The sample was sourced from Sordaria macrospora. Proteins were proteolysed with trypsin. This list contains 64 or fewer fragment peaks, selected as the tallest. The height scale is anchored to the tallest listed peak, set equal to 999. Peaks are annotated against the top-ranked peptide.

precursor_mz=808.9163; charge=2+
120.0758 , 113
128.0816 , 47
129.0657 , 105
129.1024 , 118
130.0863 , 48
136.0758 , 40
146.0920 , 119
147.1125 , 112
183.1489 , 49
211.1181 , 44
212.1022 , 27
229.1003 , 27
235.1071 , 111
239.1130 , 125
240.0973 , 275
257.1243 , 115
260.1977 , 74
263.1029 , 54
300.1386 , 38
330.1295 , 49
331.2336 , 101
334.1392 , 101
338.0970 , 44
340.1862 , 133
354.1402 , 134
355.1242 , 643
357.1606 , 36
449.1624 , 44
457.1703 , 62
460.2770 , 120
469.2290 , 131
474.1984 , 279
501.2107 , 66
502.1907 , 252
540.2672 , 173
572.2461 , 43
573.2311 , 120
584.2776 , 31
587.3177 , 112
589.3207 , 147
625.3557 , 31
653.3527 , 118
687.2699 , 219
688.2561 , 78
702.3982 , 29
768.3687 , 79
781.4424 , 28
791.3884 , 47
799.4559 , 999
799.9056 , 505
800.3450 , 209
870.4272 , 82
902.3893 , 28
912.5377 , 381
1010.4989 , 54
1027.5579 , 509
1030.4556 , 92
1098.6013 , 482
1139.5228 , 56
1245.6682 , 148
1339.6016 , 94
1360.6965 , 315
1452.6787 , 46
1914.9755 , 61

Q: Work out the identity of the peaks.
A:
| m/z | ion |
|---|---|
| 147.1125 | y1 |
| 260.1977 | y2 |
| 331.2336 | y3 |
| 460.2770 | y4 |
| 589.3207 | y5 |
| 702.3982 | y6 |
| 799.4559 | y7 |
| 912.5377 | y8 |
| 1027.5579 | y9 |
| 1098.6013 | y10 |
| 1245.6682 | y11 |
| 1360.6965 | y12 |
| 257.1243 | b2 |
| 129.1024 | y1-H2O |
| 130.0863 | y1-NH3 |
| 781.4424 | y7-H2O |
| 239.1130 | b2-H2O |
| 240.0973 | b2-NH3 |
| 354.1402 | b3-H2O |
| 355.1242 | b3-NH3 |
| 501.2107 | b4-H2O |
| 502.1907 | b4-NH3 |
| 572.2461 | b5-H2O |
| 573.2311 | b5-NH3 |
| 687.2699 | b6-H2O |
| 688.2561 | b6-NH3 |
| 1010.4989 | b9-H2O |
| 1139.5228 | b10-H2O |
| 1339.6016 | b12-H2O |
| 799.9056 | prec-H2O^2 |
| 235.1071 | DF-CO internal |
| 263.1029 | DF internal |
| 330.1295 | EEA internal |
| 334.1392 | DFA internal |
| 340.1862 | PIE internal |
| 449.1624 | DFAD internal |
| 469.2290 | PIEE internal |
| 540.2672 | PIEEA internal |
| 653.3527 | PIEEAL internal |

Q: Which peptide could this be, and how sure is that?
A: QQDFADLPIEEALK (high, 99%)

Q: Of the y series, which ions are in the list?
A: y1, y2, y3, y4, y5, y6, y7, y8, y9, y10, y11 and y12.

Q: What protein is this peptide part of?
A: TauD/TfdA-like domain-containing protein (SMACR_08590, A0A8S8Z9B8), residues 138 to 151.

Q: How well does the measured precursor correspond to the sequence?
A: The error is +5.4 ppm, given a calculated m/z of 808.9120.

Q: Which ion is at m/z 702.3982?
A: Identity of m/z 702.3982: y6 - the last 6 residues (IEEALK), charge 1+.